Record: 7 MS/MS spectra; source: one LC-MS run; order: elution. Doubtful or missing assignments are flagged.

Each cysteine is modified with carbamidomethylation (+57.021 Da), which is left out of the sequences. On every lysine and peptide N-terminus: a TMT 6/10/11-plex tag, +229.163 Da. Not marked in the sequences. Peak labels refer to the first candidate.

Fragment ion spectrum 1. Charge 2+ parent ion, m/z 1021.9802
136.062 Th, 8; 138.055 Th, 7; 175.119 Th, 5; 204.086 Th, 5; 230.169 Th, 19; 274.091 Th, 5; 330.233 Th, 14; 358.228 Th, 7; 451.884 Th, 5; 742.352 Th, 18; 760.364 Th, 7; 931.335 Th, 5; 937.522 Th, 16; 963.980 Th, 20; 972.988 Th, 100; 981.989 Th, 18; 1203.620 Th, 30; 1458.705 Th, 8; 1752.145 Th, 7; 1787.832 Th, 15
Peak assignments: 175.119 (y1), 937.522 (y9), 1203.620 (y11), 358.228 (b1), 1458.705 (y14-H3PO4), 742.352 (b5-H3PO4), 330.233 (a1), 972.988 (precursor-H3PO4++), 230.169 (cleaved tag)
First choice: QES[Phospho]ADHEGPHSLTLGR
Estimated confidence: 0.90
Measured neutral mass: 2041.946 Da

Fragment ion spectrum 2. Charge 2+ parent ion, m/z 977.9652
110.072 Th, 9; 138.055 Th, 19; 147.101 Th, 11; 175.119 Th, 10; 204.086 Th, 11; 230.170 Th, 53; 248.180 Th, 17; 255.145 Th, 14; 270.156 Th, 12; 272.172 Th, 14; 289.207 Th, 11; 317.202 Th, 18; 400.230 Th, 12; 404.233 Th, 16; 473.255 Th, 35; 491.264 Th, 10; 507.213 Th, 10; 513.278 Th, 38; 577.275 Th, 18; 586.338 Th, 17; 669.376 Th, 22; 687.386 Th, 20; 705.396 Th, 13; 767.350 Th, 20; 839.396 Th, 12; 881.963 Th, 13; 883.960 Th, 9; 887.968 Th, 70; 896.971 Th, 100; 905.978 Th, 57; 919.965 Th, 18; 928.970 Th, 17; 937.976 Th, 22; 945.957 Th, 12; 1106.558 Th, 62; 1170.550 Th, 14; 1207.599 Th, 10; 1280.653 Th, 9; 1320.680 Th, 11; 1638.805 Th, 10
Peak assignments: 175.119 (y1), 272.172 (y2), 577.275 (y5), 1170.550 (y12), 317.202 (b1), 404.233 (b2), 491.264 (b3), 255.145 (y2-NH3), 513.278 (y5-CH4SO), 839.396 (y9-CH4SO), 1106.558 (y12-CH4SO), 473.255 (b3-H2O), 586.338 (b4-H2O), 687.386 (b5-H3PO4), 767.350 (b5-H2O), 1280.653 (b12-H3PO4), 289.207 (a1), 928.970 (precursor-H3PO4++), 945.957 (precursor-CH4SO++), 230.170 (cleaved tag)
First choice: SSSLT[Phospho]PGLGGPDSM[Oxidation]APR
Estimated confidence: 0.60
Could also be: SSS[Phospho]LTPGLGGPDSM[Oxidation]APR (confidence 0.25)
Measured neutral mass: 1953.916 Da

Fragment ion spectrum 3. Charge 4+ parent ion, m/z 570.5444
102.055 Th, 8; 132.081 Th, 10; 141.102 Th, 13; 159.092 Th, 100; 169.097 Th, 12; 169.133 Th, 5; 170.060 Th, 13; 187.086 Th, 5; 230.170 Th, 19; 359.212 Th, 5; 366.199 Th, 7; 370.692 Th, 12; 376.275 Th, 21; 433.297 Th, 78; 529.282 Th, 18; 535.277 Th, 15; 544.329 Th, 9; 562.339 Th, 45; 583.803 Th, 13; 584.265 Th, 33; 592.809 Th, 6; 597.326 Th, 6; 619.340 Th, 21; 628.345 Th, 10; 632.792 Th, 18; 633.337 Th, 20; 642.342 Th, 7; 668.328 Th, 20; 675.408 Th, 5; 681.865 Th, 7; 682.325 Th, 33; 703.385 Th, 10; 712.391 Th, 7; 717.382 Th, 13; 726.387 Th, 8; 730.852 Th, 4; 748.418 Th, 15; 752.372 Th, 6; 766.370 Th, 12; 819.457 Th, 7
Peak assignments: 376.275 (y1), 433.297 (y2), 562.339 (y3), 748.418 (y4), 819.457 (y5), 359.212 (b1), 584.265 (b8++), 632.792 (b9++), 682.325 (b10++), 730.852 (b11++), 766.370 (b12++), 544.329 (y3-H2O), 366.199 (y4-NH3++), 529.282 (b3-H3PO4), 535.277 (b8-H3PO4++), 583.803 (b9-H3PO4++), 633.337 (b10-H3PO4++), 681.865 (b11-H3PO4++), 717.382 (b12-H3PO4++), 141.102 (int PA-CO), 169.097 (int PA), 102.055 (E immonium), 159.092 (W immonium), 230.170 (cleaved tag)
First choice: ETS[Phospho]PTRGEPVPAWEGK
Estimated confidence: 0.75
Could also be: ET[Phospho]SPTRGEPVPAWEGK (confidence 0.20); ETSPT[Phospho]RGEPVPAWEGK (confidence 0.05)
Measured neutral mass: 2278.148 Da

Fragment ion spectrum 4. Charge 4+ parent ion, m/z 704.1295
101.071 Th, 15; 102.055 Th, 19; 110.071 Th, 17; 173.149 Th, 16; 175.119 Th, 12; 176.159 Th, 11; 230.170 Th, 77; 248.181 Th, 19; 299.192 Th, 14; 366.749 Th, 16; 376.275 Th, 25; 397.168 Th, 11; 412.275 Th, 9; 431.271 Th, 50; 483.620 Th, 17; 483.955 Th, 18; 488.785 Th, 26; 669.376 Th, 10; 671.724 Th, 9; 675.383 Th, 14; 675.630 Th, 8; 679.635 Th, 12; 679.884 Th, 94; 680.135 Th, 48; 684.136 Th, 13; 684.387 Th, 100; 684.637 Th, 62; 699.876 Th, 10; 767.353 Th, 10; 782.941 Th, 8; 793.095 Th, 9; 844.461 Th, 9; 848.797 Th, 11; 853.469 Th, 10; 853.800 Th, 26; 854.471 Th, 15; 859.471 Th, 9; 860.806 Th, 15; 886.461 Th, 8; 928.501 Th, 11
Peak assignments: 376.275 (y1), 366.749 (y4++), 431.271 (y5++), 488.785 (y6++), 483.620 (y8+++), 397.168 (b1), 767.353 (b4), 412.275 (b2-H3PO4), 669.376 (b4-H3PO4), 679.635 (precursor-H3PO4++++), 699.876 (precursor-NH3++++), 101.071 (Q immonium), 102.055 (E immonium), 230.170 (cleaved tag), 483.955 (y8+++ iso1)
First choice: S[Phospho]IQEIQELDKDDESLRK
Estimated confidence: 0.99
Measured neutral mass: 2812.489 Da

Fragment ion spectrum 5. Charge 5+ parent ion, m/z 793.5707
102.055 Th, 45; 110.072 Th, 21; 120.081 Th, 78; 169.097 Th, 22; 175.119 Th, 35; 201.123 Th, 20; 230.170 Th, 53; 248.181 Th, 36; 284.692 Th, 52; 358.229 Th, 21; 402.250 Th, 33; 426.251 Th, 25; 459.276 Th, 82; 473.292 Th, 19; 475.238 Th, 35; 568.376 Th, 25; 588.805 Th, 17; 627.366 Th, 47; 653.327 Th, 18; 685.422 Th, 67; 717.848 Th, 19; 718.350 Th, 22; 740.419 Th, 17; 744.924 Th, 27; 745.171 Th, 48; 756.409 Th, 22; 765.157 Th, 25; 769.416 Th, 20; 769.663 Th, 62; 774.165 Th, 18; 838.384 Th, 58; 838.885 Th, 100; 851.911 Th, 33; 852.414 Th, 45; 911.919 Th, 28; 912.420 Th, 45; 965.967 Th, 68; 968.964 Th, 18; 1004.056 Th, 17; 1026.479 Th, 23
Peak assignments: 175.119 (y1), 402.250 (y5++), 588.805 (y8++), 653.327 (y9++), 717.848 (y10++), 358.229 (b2), 459.276 (b3), 627.366 (b5), 756.409 (b6), 851.911 (b12++), 965.967 (b14++), 838.384 (y13-H3PO4++), 911.919 (y14-H3PO4++), 102.055 (E immonium), 120.081 (F immonium), 230.170 (cleaved tag), 718.350 (y10++ iso1), 838.885 (y13-H3PO4++ iso1), 852.414 (b12++ iso1), 912.420 (y14-H3PO4++ iso1)
First choice: GATPAEDDEDKDIDLFGS[Phospho]DEEEEDKEAAR
Estimated confidence: 0.90
Measured neutral mass: 3962.817 Da

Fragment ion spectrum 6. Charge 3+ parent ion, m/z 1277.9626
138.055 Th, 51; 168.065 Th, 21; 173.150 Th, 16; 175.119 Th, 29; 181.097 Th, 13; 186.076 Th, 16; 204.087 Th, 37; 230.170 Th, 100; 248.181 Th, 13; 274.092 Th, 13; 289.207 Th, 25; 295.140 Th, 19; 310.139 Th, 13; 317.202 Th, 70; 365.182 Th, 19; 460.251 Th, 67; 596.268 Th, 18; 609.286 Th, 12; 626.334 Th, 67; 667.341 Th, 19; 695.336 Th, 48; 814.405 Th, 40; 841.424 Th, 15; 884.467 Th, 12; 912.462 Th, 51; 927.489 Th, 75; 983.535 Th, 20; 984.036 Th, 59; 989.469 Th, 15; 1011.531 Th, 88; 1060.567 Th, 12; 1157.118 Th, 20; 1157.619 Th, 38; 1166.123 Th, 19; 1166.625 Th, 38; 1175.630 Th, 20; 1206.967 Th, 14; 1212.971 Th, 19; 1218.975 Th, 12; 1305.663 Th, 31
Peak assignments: 175.119 (y1), 460.251 (y4), 814.405 (y7), 927.489 (y8), 984.036 (y15++), 317.202 (b1), 626.334 (b4), 841.424 (b6), 912.462 (b7), 1011.531 (b8), 1166.123 (y19-H3PO4++), 1305.663 (b11-H3PO4), 289.207 (a1), 884.467 (a7), 983.535 (a8), 310.139 (int PPD), 596.268 (int PPDQSA), 230.170 (cleaved tag), 1166.625 (y19-H3PO4++ iso1)
First choice: SPPDQSAVPNT[Phospho]PPST[Phospho]PVKLEEDLPQEPTSR
Estimated confidence: 0.60
Could also be: SPPDQSAVPNT[Phospho]PPS[Phospho]TPVKLEEDLPQEPTSR (confidence 0.30)
Measured neutral mass: 3830.866 Da

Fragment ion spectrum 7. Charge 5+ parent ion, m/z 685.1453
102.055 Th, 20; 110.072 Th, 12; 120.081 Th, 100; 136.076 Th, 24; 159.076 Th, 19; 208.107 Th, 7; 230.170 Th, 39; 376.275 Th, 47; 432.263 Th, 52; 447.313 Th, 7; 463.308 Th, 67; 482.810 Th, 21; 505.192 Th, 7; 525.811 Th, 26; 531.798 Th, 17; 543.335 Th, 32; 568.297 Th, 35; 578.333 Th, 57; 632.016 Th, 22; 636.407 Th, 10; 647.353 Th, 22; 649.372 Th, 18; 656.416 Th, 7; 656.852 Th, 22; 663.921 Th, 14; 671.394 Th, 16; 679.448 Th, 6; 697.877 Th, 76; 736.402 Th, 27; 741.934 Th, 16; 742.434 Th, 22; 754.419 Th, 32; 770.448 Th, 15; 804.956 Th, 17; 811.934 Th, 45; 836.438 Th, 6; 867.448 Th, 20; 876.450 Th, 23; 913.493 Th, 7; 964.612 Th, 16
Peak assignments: 376.275 (y1), 578.333 (y3), 649.372 (y4), 697.877 (b8++), 102.055 (E immonium), 136.076 (Y immonium), 230.170 (cleaved tag)
First choice: TKGELDYEERT[Phospho]S[Phospho]YEIQVIASDK
Estimated confidence: 0.10
Could also be: TKGELDYEERTS[Phospho]Y[Phospho]EIQVIASDK (confidence 0.10); T[Phospho]KGELDYEERTS[Phospho]YEIQVIASDK (confidence 0.05); T[Phospho]KGELDY[Phospho]EERTSYEIQVIASDK (confidence 0.05)
Measured neutral mass: 3420.690 Da

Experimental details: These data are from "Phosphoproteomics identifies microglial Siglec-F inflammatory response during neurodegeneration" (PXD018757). Species sampled: Mus musculus. Sample conditions: method: TMT labelled, phosphopeptide enrichment, LC-MS/MS. Peptides were generated by digestion with trypsin. The data were collected using HCD fragmentation.